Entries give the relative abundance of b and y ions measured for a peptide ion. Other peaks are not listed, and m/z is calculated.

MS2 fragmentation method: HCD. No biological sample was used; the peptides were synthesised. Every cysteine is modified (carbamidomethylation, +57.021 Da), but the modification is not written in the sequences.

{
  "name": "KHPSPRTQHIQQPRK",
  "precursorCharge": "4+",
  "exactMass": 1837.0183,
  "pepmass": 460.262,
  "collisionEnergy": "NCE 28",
  "peaks": [[266.161, 5, "b2"], [385.238, 8, "y6^2+"], [400.267, 3, "y3"], [524.962, 100, "y13^3+"], [535.286, 7, "b9^2+"], [564.645, 7, "b14^3+"], [570.648, 33, "y14^3+"], [656.384, 9, "y5"], [694.897, 4, "y11^2+"], [738.413, 4, "y12^2+"], [786.940, 7, "y13^2+"]]
}

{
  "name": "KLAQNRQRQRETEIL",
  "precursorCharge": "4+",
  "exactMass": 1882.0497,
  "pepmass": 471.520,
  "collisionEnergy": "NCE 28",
  "peaks": [[132.102, 10, "y1"], [242.186, 1, "b2"], [245.186, 2, "y2"], [470.268, 1, "b11^3+"], [503.950, 1, "b12^3+"], [524.285, 1, "y12^3+"], [546.964, 15, "b13^3+"], [547.964, 38, "y13^3+"], [584.659, 14, "b14^3+"], [585.659, 100, "y14^3+"], [586.823, 1, "y9^2+"]]
}

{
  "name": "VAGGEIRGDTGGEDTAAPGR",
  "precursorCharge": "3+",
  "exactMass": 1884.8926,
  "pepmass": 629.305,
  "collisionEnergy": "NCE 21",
  "peaks": [[165.100, 1, "y3^2+"], [171.113, 33, "b2"], [175.119, 1, "y1"], [228.134, 3, "b3"], [232.140, 1, "y2"], [236.137, 1, "y5^2+"], [285.156, 1, "b4"], [286.661, 3, "y6^2+"], [329.193, 23, "y3"], [344.175, 3, "y7^2+"], [400.230, 27, "y4"], [408.696, 2, "y8^2+"], [414.198, 3, "b5"], [428.220, 2, "b9^2+"], [437.207, 1, "y9^2+"], [465.717, 1, "y10^2+"], [471.267, 27, "y5"], [478.743, 2, "b10^2+"], [507.254, 2, "b11^2+"], [516.241, 2, "y11^2+"], [527.282, 1, "b6"], [535.765, 3, "b12^2+"], [572.315, 14, "y6"], [600.286, 17, "b13^2+"], [602.265, 1, "y13^2+"], [657.800, 18, "b14^2+"], [680.316, 4, "y14^2+"], [683.383, 2, "b7"], [687.342, 16, "y7"], [708.323, 19, "b15^2+"], [736.858, 8, "y15^2+"], [743.842, 12, "b16^2+"], [779.361, 8, "b17^2+"], [801.379, 4, "y16^2+"], [816.385, 1, "y8"], [829.890, 6, "y17^2+"], [855.432, 3, "b9"], [858.401, 100, "y18^2+"], [873.406, 2, "y9"], [893.919, 32, "y19^2+"], [930.428, 1, "y10"], [956.480, 2, "b10"], [1013.501, 2, "b11"], [1031.475, 1, "y11"], [1070.522, 2, "b12"], [1199.565, 2, "b13"], [1203.524, 1, "y13"], [1314.592, 1, "b14"]]
}

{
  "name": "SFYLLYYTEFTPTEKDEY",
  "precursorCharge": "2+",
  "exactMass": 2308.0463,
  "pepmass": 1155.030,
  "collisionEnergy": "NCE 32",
  "peaks": [[182.081, 3, "y1"], [235.108, 33, "b2"], [398.171, 100, "b3"], [426.151, 1, "y3"], [511.255, 42, "b4"], [554.246, 20, "y4"], [624.339, 17, "b5"], [683.288, 9, "y5"], [784.336, 4, "y6"], [787.403, 7, "b6"], [881.389, 56, "y7"], [950.466, 2, "b7"], [982.436, 13, "y8"], [1051.514, 1, "b8"], [1129.505, 6, "y9"], [1180.556, 1, "b9"], [1258.547, 5, "y10"], [1359.595, 10, "y11"], [1522.658, 10, "y12"], [1685.722, 9, "y13"], [1798.806, 4, "y14"]]
}

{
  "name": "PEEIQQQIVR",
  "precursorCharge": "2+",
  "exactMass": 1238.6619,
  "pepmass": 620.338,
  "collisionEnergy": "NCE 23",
  "peaks": [[175.119, 31, "y1"], [227.103, 100, "b2"], [274.187, 20, "y2"], [356.145, 61, "b3"], [387.271, 17, "y3"], [469.229, 37, "b4"], [515.330, 16, "y4"], [597.288, 28, "b5"], [643.389, 34, "y5"], [725.346, 26, "b6"], [771.447, 65, "y6"], [853.405, 12, "b7"], [884.531, 34, "y7"], [1013.574, 48, "y8"], [1142.616, 16, "y9"]]
}

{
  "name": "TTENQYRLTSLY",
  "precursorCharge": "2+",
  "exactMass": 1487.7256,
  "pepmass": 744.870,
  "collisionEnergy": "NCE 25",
  "peaks": [[182.081, 91, "y1"], [203.103, 67, "b2"], [295.165, 100, "y2"], [332.145, 13, "b3"], [382.197, 34, "y3"], [446.188, 16, "b4"], [447.209, 11, "b7^2+"], [483.245, 16, "y4"], [503.751, 23, "b8^2+"], [522.280, 1, "y8^2+"], [554.275, 39, "b9^2+"], [574.247, 28, "b5"], [579.301, 3, "y9^2+"], [596.329, 10, "y5"], [597.791, 69, "b10^2+"], [643.822, 12, "y10^2+"], [654.333, 36, "b11^2+"], [694.346, 6, "y11^2+"], [737.310, 8, "b6"], [752.430, 44, "y6"], [893.411, 29, "b7"], [915.493, 56, "y7"], [1006.495, 35, "b8"], [1043.552, 23, "y8"], [1107.543, 65, "b9"], [1157.595, 45, "y9"], [1194.575, 71, "b10"], [1286.638, 46, "y10"], [1307.659, 32, "b11"], [1387.685, 2, "y11"]]
}

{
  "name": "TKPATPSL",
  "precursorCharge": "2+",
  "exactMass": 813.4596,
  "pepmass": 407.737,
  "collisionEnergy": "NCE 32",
  "peaks": [[132.102, 28, "y1"], [219.134, 22, "y2"], [230.150, 31, "b2"], [316.187, 100, "y3"], [398.240, 14, "b4"], [417.234, 17, "y4"], [499.287, 11, "b5"], [585.324, 9, "y6"], [683.372, 8, "b7"], [713.419, 4, "y7"]]
}

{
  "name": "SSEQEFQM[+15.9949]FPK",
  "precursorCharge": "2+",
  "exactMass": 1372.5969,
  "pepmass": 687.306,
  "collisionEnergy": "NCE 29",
  "peaks": [[147.113, 14, "y1"], [175.071, 24, "b2"], [244.166, 80, "y2"], [304.114, 14, "b3"], [333.668, 1, "y5^2+"], [391.234, 37, "y3"], [407.202, 7, "y6^2+"], [432.173, 16, "b4"], [471.723, 1, "y7^2+"], [535.752, 8, "y8^2+"], [538.269, 44, "y4"], [561.215, 19, "b5"], [600.274, 3, "y9^2+"], [643.790, 2, "y10^2+"], [666.328, 54, "y5"], [708.284, 4, "b6"], [813.396, 100, "y6"], [836.342, 3, "b7"], [942.439, 84, "y7"], [983.378, 3, "b8"], [1070.498, 39, "y8"], [1130.446, 2, "b9"], [1199.540, 10, "y9"]]
}

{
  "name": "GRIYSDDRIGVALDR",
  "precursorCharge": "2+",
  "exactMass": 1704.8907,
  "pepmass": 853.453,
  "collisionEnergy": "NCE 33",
  "peaks": [[175.119, 100, "y1"], [214.130, 9, "b2"], [290.146, 3, "y2"], [327.214, 2, "b3"], [403.230, 2, "y3"], [450.275, 4, "y8^2+"], [474.267, 3, "y4"], [482.236, 2, "b8^2+"], [490.277, 2, "b4"], [507.788, 4, "y9^2+"], [577.309, 3, "b5"], [630.357, 6, "y6"], [652.341, 2, "b12^2+"], [692.336, 45, "b6"], [708.883, 2, "b13^2+"], [743.441, 6, "y7"], [766.397, 59, "b14^2+"], [807.363, 30, "b7"], [899.542, 8, "y8"], [1014.569, 5, "y9"], [1531.786, 14, "b14"]]
}

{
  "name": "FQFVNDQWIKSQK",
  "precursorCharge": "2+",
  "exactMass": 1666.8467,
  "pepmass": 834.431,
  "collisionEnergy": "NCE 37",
  "peaks": [[147.113, 10, "y1"], [275.171, 5, "y2"], [276.134, 100, "b2"], [362.203, 26, "y3"], [423.203, 21, "b3"], [490.298, 34, "y4"], [603.382, 17, "y5"], [789.462, 10, "y6"], [917.520, 6, "y7"], [1032.547, 5, "y8"], [1146.590, 12, "y9"], [1245.659, 5, "y10"], [1392.727, 7, "y11"]]
}

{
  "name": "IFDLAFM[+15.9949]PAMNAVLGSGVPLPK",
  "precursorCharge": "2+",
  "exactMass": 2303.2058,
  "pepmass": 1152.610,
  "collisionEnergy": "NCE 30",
  "peaks": [[147.113, 1, "y1"], [244.166, 31, "y2"], [261.160, 4, "b2"], [376.187, 36, "b3"], [454.302, 40, "y4"], [489.271, 6, "b4"], [553.371, 2, "y5"], [560.308, 14, "b5"], [610.392, 7, "y6"], [697.424, 4, "y7"], [707.376, 14, "b6"], [725.908, 6, "y15^2+"], [754.446, 17, "y8"], [799.426, 4, "y16^2+"], [854.412, 14, "b7"], [867.530, 16, "y9"], [966.598, 8, "y10"], [1022.502, 3, "b9"], [1037.635, 8, "y11"], [1151.678, 11, "y12"], [1282.719, 11, "y13"], [1353.756, 4, "y14"], [1450.809, 100, "y15"], [1597.844, 17, "y16"], [1744.912, 10, "y17"]]
}

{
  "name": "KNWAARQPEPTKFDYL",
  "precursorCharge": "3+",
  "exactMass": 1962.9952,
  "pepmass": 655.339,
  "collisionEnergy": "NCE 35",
  "peaks": [[132.102, 37, "y1"], [243.145, 40, "b2"], [295.165, 100, "y2"], [428.233, 19, "b7^2+"], [541.281, 71, "b9^2+"], [640.331, 44, "b11^2+"], [685.356, 27, "y5"], [704.378, 35, "b12^2+"], [768.396, 49, "y13^2+"], [835.426, 43, "b14^2+"], [855.458, 25, "b7"], [861.436, 36, "y14^2+"], [883.456, 53, "y7"], [918.457, 37, "y15^2+"], [1081.554, 52, "b9"], [1279.654, 21, "b11"]]
}